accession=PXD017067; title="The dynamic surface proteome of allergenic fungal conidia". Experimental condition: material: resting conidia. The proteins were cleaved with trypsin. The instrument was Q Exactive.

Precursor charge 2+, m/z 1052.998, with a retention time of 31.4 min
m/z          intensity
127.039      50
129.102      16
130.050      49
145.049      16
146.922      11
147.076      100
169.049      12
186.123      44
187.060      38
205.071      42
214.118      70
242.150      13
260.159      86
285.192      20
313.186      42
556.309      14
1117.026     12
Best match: NVVKDFGADNTGQNDAAGAIQ (good)
Modified residues: none
Calculated mass: 2103.9821 Da
Protein: Exo-beta-1,3-glucanase, putative (AFUA_3G07520, Q4WWY2)
Location: 113-133
Measured neutral mass: 2103.981 Da
Fragment matches: 147.076: y1+; 260.159: y2+; 214.118: b2+; 313.186: b3+; 556.309: b5+; 130.050: y1-NH3+; 242.150: y2-H2O+; 186.123: a2+; 285.192: a3+